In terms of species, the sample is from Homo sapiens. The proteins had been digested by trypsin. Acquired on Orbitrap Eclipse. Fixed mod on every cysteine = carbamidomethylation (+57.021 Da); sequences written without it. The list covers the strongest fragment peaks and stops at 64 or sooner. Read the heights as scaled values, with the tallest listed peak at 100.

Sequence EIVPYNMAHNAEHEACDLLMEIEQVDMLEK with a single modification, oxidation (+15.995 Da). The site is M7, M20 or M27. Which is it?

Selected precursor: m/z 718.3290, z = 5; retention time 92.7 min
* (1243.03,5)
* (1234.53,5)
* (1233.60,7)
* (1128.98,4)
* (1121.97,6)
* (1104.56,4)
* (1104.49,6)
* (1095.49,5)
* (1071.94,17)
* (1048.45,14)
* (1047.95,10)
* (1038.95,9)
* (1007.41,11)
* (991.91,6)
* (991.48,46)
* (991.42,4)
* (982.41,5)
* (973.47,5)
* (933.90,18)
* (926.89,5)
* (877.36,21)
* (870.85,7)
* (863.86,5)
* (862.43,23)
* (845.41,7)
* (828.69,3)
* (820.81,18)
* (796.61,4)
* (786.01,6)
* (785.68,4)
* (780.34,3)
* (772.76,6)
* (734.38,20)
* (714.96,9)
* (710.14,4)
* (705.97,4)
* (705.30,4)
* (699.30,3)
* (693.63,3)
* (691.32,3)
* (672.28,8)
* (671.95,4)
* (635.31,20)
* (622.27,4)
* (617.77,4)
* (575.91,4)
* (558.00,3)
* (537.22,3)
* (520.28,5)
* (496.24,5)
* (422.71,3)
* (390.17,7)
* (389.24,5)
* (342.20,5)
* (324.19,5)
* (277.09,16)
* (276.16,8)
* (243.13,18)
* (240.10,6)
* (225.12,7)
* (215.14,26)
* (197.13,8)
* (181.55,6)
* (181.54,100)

y6 at 734.38, y7 at 862.43 and y8 at 991.48 can be explained by M20 but not by M27. The ions b16 2+ at 933.90, b18 2+ at 1047.95 and b19 2+ at 1104.49 fit M20 and not M7. EIVPYNMAHNAEHEACDLLM(+15.99)EIEQVDMLEK, with M20 as the site.

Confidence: near certain, 99%
Peak labels:
ion	m/z
y2 +EK	276.16
y3 +L	389.24
y4 +M	520.28
y5 +D	635.31
y6 +V	734.38
y7 +Q	862.43
y8 +E	991.48
y8 2+	496.24
y9 +I	1104.56
y10 +E	1233.60
b2 +EI	243.13
b3 +V	342.20
b16 2+	933.90
b17 2+ +D	991.42
b18 2+ +L	1047.95
b19 2+ +L	1104.49
b20 3+ +M(+15.99)	785.68
b21 3+ +E	828.69
y7-NH3	845.41
y7-H2O 2+	422.71
y8-H2O	973.47
b2-H2O	225.12
b3-H2O	324.19
b17-H2O 2+	982.41
b18-H2O 2+	1038.95
b19-H2O 2+	1095.49
a2	215.14
int. VP	197.13
int. M(+15.99)E	277.09
int. LM(+15.99)E	390.17
b20 3+ isotope	786.01
b17 2+ isotope	991.91
b18 2+ isotope	1048.45